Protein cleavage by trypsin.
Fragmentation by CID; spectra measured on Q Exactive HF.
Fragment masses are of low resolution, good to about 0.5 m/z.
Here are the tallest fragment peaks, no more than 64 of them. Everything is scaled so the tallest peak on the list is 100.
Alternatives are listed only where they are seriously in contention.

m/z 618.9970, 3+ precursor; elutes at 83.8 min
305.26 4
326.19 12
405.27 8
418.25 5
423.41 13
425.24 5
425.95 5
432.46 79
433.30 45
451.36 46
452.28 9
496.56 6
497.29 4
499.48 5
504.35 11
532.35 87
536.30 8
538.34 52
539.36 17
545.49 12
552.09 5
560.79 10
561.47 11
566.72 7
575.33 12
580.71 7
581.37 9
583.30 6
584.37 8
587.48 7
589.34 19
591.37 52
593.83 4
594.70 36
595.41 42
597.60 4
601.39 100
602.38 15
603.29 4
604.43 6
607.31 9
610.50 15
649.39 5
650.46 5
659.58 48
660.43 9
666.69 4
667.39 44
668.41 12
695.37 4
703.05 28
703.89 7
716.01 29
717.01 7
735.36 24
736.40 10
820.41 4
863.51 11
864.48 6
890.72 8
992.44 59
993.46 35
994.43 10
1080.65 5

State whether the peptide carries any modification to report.
Yes, namely a TMTpro tag on the N-terminus, carbamidomethylation on C6 and a TMTpro tag on K11.

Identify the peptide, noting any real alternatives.
1. [+304.2071]-LSDDPC[+57.0215]PVESK[+304.2071] (prob. 99%)

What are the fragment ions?
  451.36 y1
  538.34 y2
  667.39 y3
  863.51 y5
  432.46 y5 2+
  560.79 y7 2+
  418.25 b1
  735.36 b4
  992.44 b6
  545.49 b7 2+
  594.70 b8 2+
  659.58 b9 2+
  703.05 b10 2+
  649.39 y3-H2O
  423.41 y5-H2O 2+
  536.30 b7-H2O 2+
  452.28 y1 M+1
  539.36 y2 M+1
  668.41 y3 M+1
  736.40 b4 M+1
  864.48 y5 M+1
  993.46 b6 M+1

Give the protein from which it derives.
Mediator of RNA polymerase II transcription subunit 14 (MED14, O60244), residues 616 to 626.

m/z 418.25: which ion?
Peak at m/z 418.25, assigned b1: the first residue (L), charge 1+.